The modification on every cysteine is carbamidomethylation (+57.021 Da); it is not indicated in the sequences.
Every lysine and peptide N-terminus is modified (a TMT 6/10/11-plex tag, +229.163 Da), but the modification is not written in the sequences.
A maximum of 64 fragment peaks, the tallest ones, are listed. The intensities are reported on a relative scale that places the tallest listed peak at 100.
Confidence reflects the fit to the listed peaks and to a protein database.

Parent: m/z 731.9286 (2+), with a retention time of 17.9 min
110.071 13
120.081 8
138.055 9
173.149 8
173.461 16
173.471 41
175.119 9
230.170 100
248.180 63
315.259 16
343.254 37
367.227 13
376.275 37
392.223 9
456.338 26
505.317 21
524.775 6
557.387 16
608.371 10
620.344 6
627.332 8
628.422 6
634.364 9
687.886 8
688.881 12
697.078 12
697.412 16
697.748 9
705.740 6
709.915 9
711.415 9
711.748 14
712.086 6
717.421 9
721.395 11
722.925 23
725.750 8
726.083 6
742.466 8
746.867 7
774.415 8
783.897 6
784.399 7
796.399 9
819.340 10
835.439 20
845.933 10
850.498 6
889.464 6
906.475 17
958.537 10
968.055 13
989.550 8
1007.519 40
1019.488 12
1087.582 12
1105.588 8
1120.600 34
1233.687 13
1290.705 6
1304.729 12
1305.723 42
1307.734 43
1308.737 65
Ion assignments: 376.28 is y1; 505.32 is y2; 634.36 is y3; 721.40 is y4; 835.44 is y5; 906.48 is y6; 1007.52 is y7; 1120.60 is y8; 343.25 is b1; 456.34 is b2; 557.39 is b3; 628.42 is b4; 742.47 is b5; 958.54 is b7; 1087.58 is b8; 315.26 is a1; 722.93 is parent-H2O++; 230.17 is intact tag
Leading candidate: LLTANSEEK 99%
Modified residues: only the fixed ones
Chemical formula: C58[13C]8H113N13[15N]2O21
Monoisotopic mass: 1461.8445 Da
Mass error: -1.2 ppm
Bonds covered: 8 of 8
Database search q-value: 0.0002
Neutral mass: 1461.843 Da
Residues the ladder does not order: none

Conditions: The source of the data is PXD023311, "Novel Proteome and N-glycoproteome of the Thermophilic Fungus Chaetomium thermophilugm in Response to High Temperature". organism=Thermochaetoides thermophila. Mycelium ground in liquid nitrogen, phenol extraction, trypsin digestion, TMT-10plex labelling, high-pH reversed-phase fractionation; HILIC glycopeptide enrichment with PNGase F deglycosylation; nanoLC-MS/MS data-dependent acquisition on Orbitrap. Sample conditions: strain: CGMCC 3.17990; material: mycelium; medium: CCM medium; time: 3 days growth; temperature: 30, 50 and 55 °C mixed in one TMT set; fraction: 15. Peptides were generated by digestion with trypsin. Precursors were fragmented using HCD; instrument: Q Exactive Plus.